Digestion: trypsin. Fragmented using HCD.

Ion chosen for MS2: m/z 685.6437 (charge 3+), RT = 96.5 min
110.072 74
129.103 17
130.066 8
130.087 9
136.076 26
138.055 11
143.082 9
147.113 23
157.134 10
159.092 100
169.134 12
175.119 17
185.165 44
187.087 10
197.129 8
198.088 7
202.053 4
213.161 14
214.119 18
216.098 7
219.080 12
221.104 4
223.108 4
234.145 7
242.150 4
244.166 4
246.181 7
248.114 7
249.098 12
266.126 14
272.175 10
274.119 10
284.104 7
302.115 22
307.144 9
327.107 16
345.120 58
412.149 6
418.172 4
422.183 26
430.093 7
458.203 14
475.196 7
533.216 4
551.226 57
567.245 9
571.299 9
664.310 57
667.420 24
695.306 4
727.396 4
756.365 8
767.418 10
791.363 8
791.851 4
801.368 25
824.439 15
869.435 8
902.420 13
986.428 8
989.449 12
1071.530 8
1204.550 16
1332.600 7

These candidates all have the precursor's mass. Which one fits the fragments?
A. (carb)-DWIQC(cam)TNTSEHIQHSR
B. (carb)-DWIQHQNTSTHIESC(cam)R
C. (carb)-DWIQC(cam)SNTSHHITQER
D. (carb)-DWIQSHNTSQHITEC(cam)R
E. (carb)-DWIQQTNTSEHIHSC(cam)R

B
b and y ions that find a matching peak: 3 for A, 11 for B, 3 for C, 3 for D and 4 for E.

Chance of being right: 99%
Peak assignments: 175.119 -> y1 +R, 422.183 -> y3 +SC(cam), 551.226 -> y4 +E, 664.310 -> y5 +I, 801.368 -> y6 +H, 902.420 -> y7 +T, 989.449 -> y8 +S, 1204.550 -> y10 +NT, 1332.600 -> y11 +Q, 345.120 -> b2 +(carb)-DW, 458.203 -> b3 +I, 533.216 -> y4-H2O, 327.107 -> b2-H2O, 198.088 -> NT-H2O internal, 216.098 -> NT internal, 242.150 -> IQ internal, 266.126 -> QH internal, 110.072 -> imm H, 159.092 -> imm W